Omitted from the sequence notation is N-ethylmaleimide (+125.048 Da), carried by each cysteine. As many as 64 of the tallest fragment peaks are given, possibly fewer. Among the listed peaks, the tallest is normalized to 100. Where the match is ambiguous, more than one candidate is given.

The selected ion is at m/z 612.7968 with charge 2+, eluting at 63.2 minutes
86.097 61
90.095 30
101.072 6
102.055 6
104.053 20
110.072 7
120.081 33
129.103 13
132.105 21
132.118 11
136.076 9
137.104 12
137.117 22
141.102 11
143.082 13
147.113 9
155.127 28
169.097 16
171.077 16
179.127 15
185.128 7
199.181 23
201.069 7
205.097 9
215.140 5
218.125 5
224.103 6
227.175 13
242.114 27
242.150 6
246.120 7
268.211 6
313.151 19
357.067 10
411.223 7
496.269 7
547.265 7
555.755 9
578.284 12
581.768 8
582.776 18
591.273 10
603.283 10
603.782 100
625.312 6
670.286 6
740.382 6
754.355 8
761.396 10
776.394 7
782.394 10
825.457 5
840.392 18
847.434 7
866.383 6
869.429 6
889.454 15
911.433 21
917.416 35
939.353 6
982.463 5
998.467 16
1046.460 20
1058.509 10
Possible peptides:
- FGMGATLSGTM[Oxidation]K[Label:13C(6)15N(2)], 65%
Measured neutral mass: 1223.579 Da
What each peak is: imm(L/I) = 86.097, imm(M) = 104.053, imm(F) = 120.081, y1-H2O = 137.117, y1 = 155.127, b2 = 205.097, y5 = 547.265, y7 = 761.396, y9-CH4SO = 825.457, y9 = 889.454

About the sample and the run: The biological material was derived from Drosophila melanogaster. The digesting enzyme was trypsin. Recorded with HCD fragmentation (instrument: Q Exactive Plus).